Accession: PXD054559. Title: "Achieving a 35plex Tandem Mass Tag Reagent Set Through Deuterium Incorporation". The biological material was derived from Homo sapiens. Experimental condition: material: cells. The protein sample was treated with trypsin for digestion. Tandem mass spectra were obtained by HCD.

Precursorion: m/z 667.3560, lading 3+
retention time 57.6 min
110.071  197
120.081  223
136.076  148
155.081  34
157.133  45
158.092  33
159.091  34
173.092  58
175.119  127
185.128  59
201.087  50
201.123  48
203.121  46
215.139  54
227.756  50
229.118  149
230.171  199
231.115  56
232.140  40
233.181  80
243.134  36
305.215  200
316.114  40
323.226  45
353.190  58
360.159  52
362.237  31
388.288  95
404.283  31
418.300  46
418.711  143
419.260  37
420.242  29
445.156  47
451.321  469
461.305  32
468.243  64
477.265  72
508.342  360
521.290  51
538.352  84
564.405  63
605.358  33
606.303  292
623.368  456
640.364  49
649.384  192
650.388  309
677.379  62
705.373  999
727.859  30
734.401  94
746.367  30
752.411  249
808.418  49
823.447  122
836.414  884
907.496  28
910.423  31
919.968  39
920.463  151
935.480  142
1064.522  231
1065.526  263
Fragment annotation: int. LA-CO = 157.133, int. AE-CO = 173.092, int. LA = 185.128, int. AE = 201.087, int. EV-CO = 201.123, int. VM-CO = 203.121, int. EL-CO = 215.139, int. EV = 229.118, int. VM = 231.115, int. EL = 243.134, cleaved tag = 305.215, int. AEN(+0.98) = 316.114, int. EVM = 360.159, b1+ = 362.237, y1+ = 451.321, b2+ = 477.265, y2+ = 508.342, y3-H2O+ = 605.358, b3+ = 606.303, y3+ = 623.368, a4+ = 677.379, b4+ = 705.373, y4-H2O+ = 734.401, y4+ = 752.411, a5+ = 808.418, y5+ = 823.447, b5+ = 836.414, b6+ = 935.480, b7+ = 1064.522, b7+ M+1 = 1065.526
Likeliest peptide: (+304.21)-GDEVMVELAEN(+0.98)GK(+304.21) (confidence 0.99)
Modified residues: a TMTpro tag on the N-terminus, deamidation on N11 and a TMTpro tag on K13
Formula: C73[13C]14H144N16[15N]4O30S
Matched intensity: 67%
Bonds covered: 12 of 12
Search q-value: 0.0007
Taxon: Homo sapiens
Observed mass: 1999.046 Da
Order taken from the database: none